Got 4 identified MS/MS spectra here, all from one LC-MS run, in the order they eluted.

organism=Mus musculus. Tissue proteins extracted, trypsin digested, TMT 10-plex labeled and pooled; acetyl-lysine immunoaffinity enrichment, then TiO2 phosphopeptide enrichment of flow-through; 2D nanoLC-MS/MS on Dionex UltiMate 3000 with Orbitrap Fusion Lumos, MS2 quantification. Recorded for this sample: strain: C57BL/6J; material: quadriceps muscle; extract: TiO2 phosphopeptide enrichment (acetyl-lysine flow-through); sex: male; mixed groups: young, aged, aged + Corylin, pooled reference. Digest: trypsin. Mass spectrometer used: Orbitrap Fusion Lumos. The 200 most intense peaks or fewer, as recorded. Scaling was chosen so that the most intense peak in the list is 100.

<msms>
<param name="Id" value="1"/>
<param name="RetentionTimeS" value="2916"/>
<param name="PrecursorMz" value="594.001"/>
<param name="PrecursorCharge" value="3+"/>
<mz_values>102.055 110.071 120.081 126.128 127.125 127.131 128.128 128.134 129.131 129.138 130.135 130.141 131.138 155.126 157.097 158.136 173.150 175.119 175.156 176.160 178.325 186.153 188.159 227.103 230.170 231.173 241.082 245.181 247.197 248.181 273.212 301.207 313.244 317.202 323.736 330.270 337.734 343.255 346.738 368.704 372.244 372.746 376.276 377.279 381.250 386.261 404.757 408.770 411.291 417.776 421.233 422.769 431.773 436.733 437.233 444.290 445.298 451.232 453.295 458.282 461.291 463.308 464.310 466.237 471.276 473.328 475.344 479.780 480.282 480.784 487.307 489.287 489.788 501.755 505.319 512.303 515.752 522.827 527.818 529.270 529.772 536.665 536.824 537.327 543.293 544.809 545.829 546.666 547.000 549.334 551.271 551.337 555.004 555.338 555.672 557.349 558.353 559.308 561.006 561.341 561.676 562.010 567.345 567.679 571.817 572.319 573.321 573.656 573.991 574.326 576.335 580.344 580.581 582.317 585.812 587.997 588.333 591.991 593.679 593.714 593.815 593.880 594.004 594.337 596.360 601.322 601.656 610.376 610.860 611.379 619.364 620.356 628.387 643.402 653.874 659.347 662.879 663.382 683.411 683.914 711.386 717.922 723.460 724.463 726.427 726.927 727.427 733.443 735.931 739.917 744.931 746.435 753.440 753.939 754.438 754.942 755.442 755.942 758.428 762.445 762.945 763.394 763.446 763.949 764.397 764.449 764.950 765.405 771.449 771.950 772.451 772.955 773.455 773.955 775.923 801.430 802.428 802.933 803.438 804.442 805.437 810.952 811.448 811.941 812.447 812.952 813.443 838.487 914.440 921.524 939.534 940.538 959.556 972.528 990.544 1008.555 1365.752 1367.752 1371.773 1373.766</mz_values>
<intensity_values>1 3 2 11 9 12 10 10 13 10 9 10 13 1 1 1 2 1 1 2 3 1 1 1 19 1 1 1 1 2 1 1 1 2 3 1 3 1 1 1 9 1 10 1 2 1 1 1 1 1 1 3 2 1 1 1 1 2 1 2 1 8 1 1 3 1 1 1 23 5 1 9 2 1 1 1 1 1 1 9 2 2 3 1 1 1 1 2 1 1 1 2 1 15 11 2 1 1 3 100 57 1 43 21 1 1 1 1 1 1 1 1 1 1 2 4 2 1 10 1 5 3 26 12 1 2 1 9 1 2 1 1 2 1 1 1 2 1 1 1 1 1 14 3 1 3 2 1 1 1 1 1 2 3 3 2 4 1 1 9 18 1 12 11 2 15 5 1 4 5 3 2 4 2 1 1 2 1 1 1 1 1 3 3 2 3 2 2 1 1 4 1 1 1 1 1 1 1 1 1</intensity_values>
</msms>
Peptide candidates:
* (+229.16)-SK(+229.16)S(+79.97)TDIFSK(+229.16) (confidence 0.98)
PTMs: a TMT 6/10/11-plex tag on the N-terminus, a TMT 6/10/11-plex tag on K2, phosphorylation on S3 and a TMT 6/10/11-plex tag on K9 | Backbone bonds with an ion: 8 of 8 | Protein: Protein NEDD1 (Nedd1, P33215) | Location: 377-385 | Organism: Mus musculus | Neutral mass: 1778.981 Da | Order not shown by the fragments: none
Interpreted peaks:
F immonium	120.081
tag reporter	126.128
tag reporter	127.125
tag reporter	127.131
tag reporter	128.128
tag reporter	128.134
tag reporter	129.131
tag reporter	129.138
tag reporter	130.135
tag reporter	130.141
tag reporter	131.138
tag ion	230.170
tag ion+i	231.173
b1	317.202
b2^2	337.734
b3-H3PO4^2	372.244
b3-H3PO4^2+i	372.746
y1	376.276
y1+i	377.279
b3^2	421.233
b4-H3PO4^2	422.769
y2-H2O	445.298
y2	463.308
y2+i	464.310
b5-H3PO4^2	480.282
b5-H3PO4^2+i	480.784
b5^2	529.270
b5^2+i	529.772
b6-H3PO4^2	536.824
b6-H3PO4^2+i	537.327
p-H3PO4^3	561.341
p-H3PO4^3+i	561.676
p-H3PO4^3+2i	562.010
b6^2	585.812
p-H2O^3	587.997
p-H2O^3+i	588.333
p^3	594.004
p^3+i	594.337
y3	610.376
y3+i	611.379
b8-H3PO4^2	653.874
b7^2	659.347
y8-H3PO4^2	683.411
y8-H3PO4^2+i	683.914
y4	723.460
y4+i	724.463
y5	838.487
y6-H2O	921.524
y6	939.534
y6+i	940.538
b5-H3PO4	959.556
y7-H3PO4	1008.555

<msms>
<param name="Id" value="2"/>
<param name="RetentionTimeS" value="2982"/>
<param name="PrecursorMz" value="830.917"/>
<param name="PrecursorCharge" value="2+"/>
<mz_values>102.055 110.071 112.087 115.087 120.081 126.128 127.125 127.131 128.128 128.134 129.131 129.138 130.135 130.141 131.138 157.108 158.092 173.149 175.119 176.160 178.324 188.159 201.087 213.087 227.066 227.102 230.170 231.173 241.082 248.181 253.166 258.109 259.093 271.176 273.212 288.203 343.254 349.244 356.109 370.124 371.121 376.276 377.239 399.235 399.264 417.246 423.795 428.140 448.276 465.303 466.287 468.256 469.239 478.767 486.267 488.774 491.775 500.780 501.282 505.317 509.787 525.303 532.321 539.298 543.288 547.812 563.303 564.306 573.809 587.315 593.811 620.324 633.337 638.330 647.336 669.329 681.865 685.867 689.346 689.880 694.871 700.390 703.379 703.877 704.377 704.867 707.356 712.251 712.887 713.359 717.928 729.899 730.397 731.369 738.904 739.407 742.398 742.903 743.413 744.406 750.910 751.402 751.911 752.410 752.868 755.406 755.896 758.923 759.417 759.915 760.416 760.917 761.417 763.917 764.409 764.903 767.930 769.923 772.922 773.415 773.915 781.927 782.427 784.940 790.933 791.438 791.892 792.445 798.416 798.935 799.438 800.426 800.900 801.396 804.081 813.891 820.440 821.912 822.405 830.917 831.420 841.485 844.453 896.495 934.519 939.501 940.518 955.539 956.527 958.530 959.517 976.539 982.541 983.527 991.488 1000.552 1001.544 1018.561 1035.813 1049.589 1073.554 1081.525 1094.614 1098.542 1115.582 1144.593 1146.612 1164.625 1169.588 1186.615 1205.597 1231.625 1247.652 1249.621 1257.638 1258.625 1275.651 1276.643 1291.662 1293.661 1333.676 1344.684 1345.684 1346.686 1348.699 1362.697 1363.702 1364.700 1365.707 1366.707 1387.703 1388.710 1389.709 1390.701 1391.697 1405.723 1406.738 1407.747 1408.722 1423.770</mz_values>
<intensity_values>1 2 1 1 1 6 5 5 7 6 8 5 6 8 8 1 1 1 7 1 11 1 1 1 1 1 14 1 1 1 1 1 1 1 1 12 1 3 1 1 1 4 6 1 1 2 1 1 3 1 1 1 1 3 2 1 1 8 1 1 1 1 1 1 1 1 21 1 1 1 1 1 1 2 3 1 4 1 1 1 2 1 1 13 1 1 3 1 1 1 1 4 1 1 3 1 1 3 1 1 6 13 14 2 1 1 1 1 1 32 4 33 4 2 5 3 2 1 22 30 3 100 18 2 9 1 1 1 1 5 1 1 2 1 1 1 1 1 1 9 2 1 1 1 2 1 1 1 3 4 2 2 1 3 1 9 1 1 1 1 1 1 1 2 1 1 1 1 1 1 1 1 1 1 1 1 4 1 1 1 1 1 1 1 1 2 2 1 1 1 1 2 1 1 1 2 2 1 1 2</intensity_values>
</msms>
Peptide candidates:
* (+229.16)-FADGSIRTS(+79.97)ELR (confidence 0.90)
* (+229.16)-FADGSIRT(+79.97)SELR (confidence 0.10)
PTMs: a TMT 6/10/11-plex tag on the N-terminus and phosphorylation on S9 | Backbone bonds with an ion: 11 of 11 | Protein: Succinate dehydrogenase [ubiquinone] flavoprotein subunit, mitochondrial (Sdha, Q8K2B3) | Location: 501-512 | Organism: Mus musculus | Neutral mass: 1659.819 Da | Order not shown by the fragments: none
Interpreted peaks, assuming the first:
E immonium	102.055
R-NH3 immonium	112.087
F immonium	120.081
tag reporter	126.128
tag reporter	127.125
tag reporter	127.131
tag reporter	128.128
tag reporter	128.134
tag reporter	129.131
tag reporter	129.138
tag reporter	130.135
tag reporter	130.141
tag reporter	131.138
y1-H2O	157.108
y1-NH3	158.092
y1	175.119
tag ion	230.170
tag ion+i	231.173
y2-NH3	271.176
y2	288.203
a1	349.244
b1	377.239
y3-H2O	399.235
y3	417.246
b2	448.276
y4-H3PO4	486.267
b7^2	488.774
y9-H3PO4^2	500.780
y9-H3PO4^2+i	501.282
b8^2	539.298
b3	563.303
b3+i	564.306
b9-H3PO4^2	573.809
y5-H3PO4	587.315
y11-H3PO4^2	593.811
b4	620.324
b10-H3PO4^2	638.330
b5-H2O	689.346
b11-H3PO4^2	694.871
b5	707.356
y6-H3PO4	743.413
p-H3PO4^2	781.927
p-H3PO4^2+i	782.427
a6	792.445
b6	820.440
p-H2O^2	821.912
p^2	830.917
p^2+i	831.420
b7-H2O	958.530
b7-NH3	959.517
b7	976.539
y9-H3PO4	1000.552
y10-H3PO4	1115.582
b9-H3PO4	1146.612
y11-H3PO4	1186.615
b10-H3PO4	1275.651
b10-H3PO4+i	1276.643

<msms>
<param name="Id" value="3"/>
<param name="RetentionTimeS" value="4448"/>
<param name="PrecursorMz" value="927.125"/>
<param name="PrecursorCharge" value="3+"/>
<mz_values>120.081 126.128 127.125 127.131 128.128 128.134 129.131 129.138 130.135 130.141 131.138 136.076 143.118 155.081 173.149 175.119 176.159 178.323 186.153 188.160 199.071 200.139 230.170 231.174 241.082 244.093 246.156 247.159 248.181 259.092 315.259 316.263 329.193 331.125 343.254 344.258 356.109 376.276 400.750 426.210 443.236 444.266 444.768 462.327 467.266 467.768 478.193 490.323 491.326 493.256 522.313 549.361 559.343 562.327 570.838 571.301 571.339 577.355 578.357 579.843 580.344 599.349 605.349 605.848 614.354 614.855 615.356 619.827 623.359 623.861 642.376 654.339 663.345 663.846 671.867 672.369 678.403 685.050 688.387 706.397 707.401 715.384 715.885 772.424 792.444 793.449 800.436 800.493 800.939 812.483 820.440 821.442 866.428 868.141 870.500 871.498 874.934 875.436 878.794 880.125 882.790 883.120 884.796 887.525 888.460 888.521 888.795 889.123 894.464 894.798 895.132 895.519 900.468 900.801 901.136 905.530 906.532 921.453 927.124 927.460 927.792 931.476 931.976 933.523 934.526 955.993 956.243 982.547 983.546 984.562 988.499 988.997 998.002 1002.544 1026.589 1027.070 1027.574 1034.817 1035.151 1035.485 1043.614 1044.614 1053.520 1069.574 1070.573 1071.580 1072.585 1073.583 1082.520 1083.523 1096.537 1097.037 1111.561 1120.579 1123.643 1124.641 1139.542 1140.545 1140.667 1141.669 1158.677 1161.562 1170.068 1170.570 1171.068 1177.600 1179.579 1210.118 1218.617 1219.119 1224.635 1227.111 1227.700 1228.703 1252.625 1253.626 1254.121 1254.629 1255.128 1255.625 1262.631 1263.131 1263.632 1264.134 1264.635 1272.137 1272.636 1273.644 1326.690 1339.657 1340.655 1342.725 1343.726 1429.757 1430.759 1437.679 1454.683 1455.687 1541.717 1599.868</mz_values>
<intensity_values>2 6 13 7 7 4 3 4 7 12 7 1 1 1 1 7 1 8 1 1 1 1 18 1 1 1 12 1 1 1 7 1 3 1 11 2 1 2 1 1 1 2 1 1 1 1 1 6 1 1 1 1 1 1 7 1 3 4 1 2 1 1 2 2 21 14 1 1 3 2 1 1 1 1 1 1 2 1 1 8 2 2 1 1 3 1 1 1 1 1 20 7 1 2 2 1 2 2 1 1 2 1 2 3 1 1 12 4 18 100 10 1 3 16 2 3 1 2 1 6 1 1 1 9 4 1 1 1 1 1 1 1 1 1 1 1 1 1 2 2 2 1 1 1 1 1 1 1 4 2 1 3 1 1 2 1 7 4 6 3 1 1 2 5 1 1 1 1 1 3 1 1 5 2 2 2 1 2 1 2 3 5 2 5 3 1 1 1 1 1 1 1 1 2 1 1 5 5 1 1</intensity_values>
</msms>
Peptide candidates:
* (+229.16)-IFSENIC(+45.99)GLSDSPGVSK(+229.16)NT(+79.97)AR (confidence 0.95)
* (+229.16)-IFSENIC(+45.99)GLSDSPGVS(+79.97)K(+229.16)NTAR (confidence 0.05)
PTMs: a TMT 6/10/11-plex tag on the N-terminus, methylthio (MMTS) blocking on C7, a TMT 6/10/11-plex tag on K17 and phosphorylation on T19 | Backbone bonds with an ion: 16 of 20 | Protein: Myosin-binding protein C, fast-type (Mybpc2, Q5XKE0) | Location: 1001-1021 | Organism: Mus musculus | Neutral mass: 2778.353 Da | Order not shown by the fragments: G14-V15, S16-T19
Interpreted peaks, assuming the first:
F immonium	120.081
tag reporter	126.128
tag reporter	127.125
tag reporter	127.131
tag reporter	128.128
tag reporter	128.134
tag reporter	129.131
tag reporter	129.138
tag reporter	130.135
tag reporter	130.141
tag reporter	131.138
int(PG)	155.081
y1	175.119
tag ion	230.170
tag ion+i	231.174
int(EN)	244.093
y2	246.156
y2+i	247.159
a1	315.259
a1+i	316.263
y3-H3PO4	329.193
int(SEN)	331.125
b1	343.254
b1+i	344.258
y5-H3PO4^2	400.750
y4-H3PO4	443.236
y6-H3PO4^2	444.266
y6-H3PO4^2+i	444.768
a2	462.327
int(FSEN)	478.193
b2	490.323
b2+i	491.326
y6^2	493.256
y8-H3PO4^2	522.313
a3	549.361
b3-H2O	559.343
y9-H3PO4^2	570.838
y8^2	571.301
y9-H3PO4^2+i	571.339
b3	577.355
b3+i	578.357
y10-H3PO4^2	614.354
y10-H3PO4^2+i	614.855
y10-H3PO4^2+2i	615.356
y9^2	619.827
y10-H2O^2	654.339
y10^2	663.345
y10^2+i	663.846
y11-H3PO4^2	671.867
y11-H3PO4^2+i	672.369
a4	678.403
b4-H2O	688.387
b4	706.397
b4+i	707.401
y12-H3PO4^2	715.384
y12-H3PO4^2+i	715.885
a5	792.444
a5+i	793.449
y14-H3PO4^2	800.436
y5-H3PO4	800.493
y14-H3PO4^2+i	800.939
int(PGVSK(+229.16)N)	812.483
b5	820.440
b5+i	821.442
y15-H3PO4^2	874.934
y15-H3PO4^2+i	875.436
y6-H3PO4	887.525
y6-H3PO4+i	888.521
p-H3PO4^3	894.464
a6	905.530
a6+i	906.532
p-NH3^3	921.453
p^3	927.124
y16-H3PO4^2	931.476
y16-H3PO4^2+i	931.976
b6	933.523
b6+i	934.526
y17-H3PO4^2	988.499
y17-H3PO4^2+i	988.997
y8-H3PO4	1043.614
y8-H3PO4+i	1044.614
b7	1082.520
b7+i	1083.523
y19-H3PO4^2	1096.537
y19-H3PO4^2+i	1097.037
b17-NH3^2	1111.561
b8	1139.542
b8+i	1140.545
y9-H3PO4	1140.667
y9-H3PO4+i	1141.669
y20-H3PO4^2	1170.068
b19-H3PO4^2	1218.617
a9	1224.635
y10-H3PO4	1227.700
y10-H3PO4+i	1228.703
b9	1252.625
b9+i	1253.626
b9+2i	1254.629
b9+3i	1255.625
b10	1339.657
b10+i	1340.655
y11-H3PO4	1342.725
y11-H3PO4+i	1343.726
y12-H3PO4	1429.757
y12-H3PO4+i	1430.759
b11	1454.683
b11+i	1455.687
b12	1541.717
y14-H3PO4	1599.868

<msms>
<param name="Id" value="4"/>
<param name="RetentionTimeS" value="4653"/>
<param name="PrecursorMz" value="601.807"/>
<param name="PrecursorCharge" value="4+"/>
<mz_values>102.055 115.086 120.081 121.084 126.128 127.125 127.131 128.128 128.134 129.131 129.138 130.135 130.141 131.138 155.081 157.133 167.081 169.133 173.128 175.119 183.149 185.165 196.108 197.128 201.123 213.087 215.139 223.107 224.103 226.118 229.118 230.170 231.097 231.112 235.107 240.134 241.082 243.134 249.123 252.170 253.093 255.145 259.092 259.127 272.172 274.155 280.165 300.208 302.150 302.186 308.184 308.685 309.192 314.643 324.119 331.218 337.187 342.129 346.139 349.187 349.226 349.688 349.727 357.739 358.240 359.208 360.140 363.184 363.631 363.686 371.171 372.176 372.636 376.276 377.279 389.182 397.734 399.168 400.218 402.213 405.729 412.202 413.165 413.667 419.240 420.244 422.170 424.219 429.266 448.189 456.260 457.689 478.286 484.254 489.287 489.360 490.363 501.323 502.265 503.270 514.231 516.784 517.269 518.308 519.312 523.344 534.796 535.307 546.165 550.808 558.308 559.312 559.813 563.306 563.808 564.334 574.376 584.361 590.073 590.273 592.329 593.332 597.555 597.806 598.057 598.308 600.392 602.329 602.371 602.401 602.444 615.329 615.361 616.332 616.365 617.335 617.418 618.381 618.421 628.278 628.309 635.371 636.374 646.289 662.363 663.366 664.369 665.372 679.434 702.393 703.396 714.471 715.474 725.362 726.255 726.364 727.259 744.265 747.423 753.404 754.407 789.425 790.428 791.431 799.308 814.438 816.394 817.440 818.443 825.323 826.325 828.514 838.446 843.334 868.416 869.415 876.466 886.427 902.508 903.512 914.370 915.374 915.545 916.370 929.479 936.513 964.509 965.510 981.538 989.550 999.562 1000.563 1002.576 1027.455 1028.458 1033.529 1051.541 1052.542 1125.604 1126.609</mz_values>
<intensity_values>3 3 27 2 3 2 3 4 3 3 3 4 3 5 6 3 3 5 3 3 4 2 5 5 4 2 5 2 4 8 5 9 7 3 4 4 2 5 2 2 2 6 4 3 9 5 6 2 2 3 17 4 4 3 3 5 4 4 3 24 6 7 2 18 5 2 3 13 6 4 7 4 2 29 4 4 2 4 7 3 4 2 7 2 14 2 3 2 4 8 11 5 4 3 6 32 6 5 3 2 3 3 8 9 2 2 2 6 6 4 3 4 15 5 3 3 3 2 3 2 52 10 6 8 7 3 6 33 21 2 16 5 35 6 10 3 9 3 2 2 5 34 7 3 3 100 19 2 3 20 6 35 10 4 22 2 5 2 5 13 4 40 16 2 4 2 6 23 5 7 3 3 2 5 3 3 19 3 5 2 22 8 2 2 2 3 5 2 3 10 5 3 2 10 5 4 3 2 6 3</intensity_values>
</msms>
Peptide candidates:
* (+229.16)-C(+45.99)S(+79.97)PTVALVEFSSNPQLK(+229.16) (confidence 0.99)
PTMs: a TMT 6/10/11-plex tag on the N-terminus, methylthio (MMTS) blocking on C1, phosphorylation on S2 and a TMT 6/10/11-plex tag on K17 | Backbone bonds with an ion: 12 of 16 | Protein: LIM and calponin homology domains-containing protein 1 (Limch1, Q3UH68) | Location: 671-687 | Organism: Mus musculus | Neutral mass: 2403.199 Da | Order not shown by the fragments: C1-S2, P3-T4, V8-F10
Interpreted peaks:
E immonium	102.055
F immonium	120.081
F immonium+i	121.084
tag reporter	126.128
tag reporter	127.125
tag reporter	127.131
tag reporter	128.128
tag reporter	128.134
tag reporter	129.131
tag reporter	129.138
tag reporter	130.135
tag reporter	130.141
tag reporter	131.138
tag ion	230.170
y4-NH3^2	349.226
y4-NH3^2+i	349.727
y4^2	357.739
y4^2+i	358.240
y1	376.276
y1+i	377.279
b2-H3PO4	448.189
y2	489.360
y2+i	490.363
b2	546.165
p-NH3^4	597.555
p-NH3^4+i	597.806
p-NH3^4+2i	598.057
p-NH3^4+3i	598.308
y3	617.418
y3+i	618.421
b4-H3PO4	646.289
y4	714.471
y4+i	715.474
b4-H2O	726.255
b4-H2O+i	727.259
b4	744.265
b6-H3PO4	816.394
b5-H2O	825.323
b5-H2O+i	826.325
y5	828.514
b5	843.334
b6	914.370
b6+i	915.374
y6	915.545
b6+2i	916.370
b7-H3PO4	929.479
y7	1002.576
b7	1027.455
b7+i	1028.458